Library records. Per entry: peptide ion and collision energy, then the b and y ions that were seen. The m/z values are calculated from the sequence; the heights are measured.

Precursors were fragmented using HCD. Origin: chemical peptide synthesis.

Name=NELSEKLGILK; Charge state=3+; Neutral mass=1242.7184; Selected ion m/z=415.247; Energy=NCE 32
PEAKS
147.113, 694 <y1>;
187.144, 22 <y3^2+>;
244.093, 184 <b2>;
260.197, 559 <y2>;
272.197, 16 <y5^2+>;
336.244, 130 <y6^2+>;
357.177, 46 <b3>;
373.281, 76 <y3>;
400.766, 72 <y7^2+>;
430.302, 642 <y4>;
444.282, 1000 <y8^2+>;
492.772, 224 <b9^2+>;
500.824, 146 <y9^2+>;
543.386, 413 <y5>;
549.314, 130 <b10^2+>;
565.345, 15 <y10^2+>;
671.481, 341 <y6>;
800.524, 117 <y7>;
887.556, 193 <y8>
$$$$

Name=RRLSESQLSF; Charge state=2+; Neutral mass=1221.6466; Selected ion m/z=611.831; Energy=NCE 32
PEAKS
166.086, 295 <y1>;
253.118, 600 <y2>;
313.210, 60 <b2>;
321.688, 250 <b5^2+>;
365.204, 145 <b6^2+>;
366.202, 51 <y3>;
426.294, 30 <b3>;
429.233, 1000 <b7^2+>;
485.775, 641 <b8^2+>;
494.261, 24 <y4>;
529.291, 785 <b9^2+>;
642.368, 120 <b5>;
729.400, 42 <b6>;
857.459, 166 <b7>;
970.543, 83 <b8>;
1066.553, 31 <y9>
$$$$

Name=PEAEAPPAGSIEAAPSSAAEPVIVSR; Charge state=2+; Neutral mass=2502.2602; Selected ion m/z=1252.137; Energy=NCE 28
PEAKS
175.119, 28 <y1>;
227.103, 55 <b2>;
262.151, 53 <y2>;
298.140, 73 <b3>;
361.219, 34 <y3>;
427.182, 69 <b4>;
498.219, 196 <b5>;
595.272, 110 <b6>;
670.425, 198 <y6>;
763.362, 40 <b8>;
799.467, 37 <y7>;
820.384, 24 <b9>;
870.504, 37 <y8>;
907.416, 32 <b10>;
941.541, 27 <y9>;
1003.531, 1000 <y21^2+>;
1020.500, 40 <b11>;
1039.050, 68 <y22^2+>;
1149.542, 114 <b12>;
1212.658, 311 <y12>;
1220.579, 79 <b13>;
1283.695, 100 <y13>;
1291.616, 107 <b14>;
1354.733, 59 <y14>;
1483.775, 73 <y15>;
1740.913, 37 <y18>
$$$$

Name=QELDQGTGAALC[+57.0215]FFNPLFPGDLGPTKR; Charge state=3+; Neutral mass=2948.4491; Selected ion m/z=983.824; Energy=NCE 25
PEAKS
175.119, 148 <y1>;
258.108, 356 <b2>;
371.193, 141 <b3>;
470.764, 610 <y9^2+>;
486.219, 208 <b4>;
544.298, 263 <y10^2+>;
649.367, 347 <y12^2+>;
706.388, 848 <y13^2+>;
853.457, 184 <y15^2+>;
933.472, 179 <y16^2+>;
940.521, 1000 <y9>;
990.014, 139 <y17^2+>;
1025.533, 273 <y18^2+>;
1061.051, 209 <y19^2+>;
1089.562, 419 <y20^2+>;
1140.086, 208 <y21^2+>;
1168.596, 670 <y22^2+>;
1232.626, 326 <y23^2+>;
1290.139, 187 <y24^2+>;
1297.726, 274 <y12>;
1346.681, 371 <y25^2+>
$$$$

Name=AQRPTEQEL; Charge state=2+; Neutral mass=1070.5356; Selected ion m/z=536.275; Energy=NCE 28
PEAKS
132.102, 306 <y1>;
200.103, 128 <b2>;
261.145, 104 <y2>;
342.177, 86 <b6^2+>;
356.204, 428 <b3>;
389.203, 42 <y3>;
406.206, 372 <b7^2+>;
470.728, 504 <b8^2+>;
518.246, 22 <y4>;
554.305, 170 <b5>;
683.347, 610 <b6>;
716.346, 151 <y6>;
811.406, 1000 <b7>;
872.447, 139 <y7>;
940.448, 526 <b8>
$$$$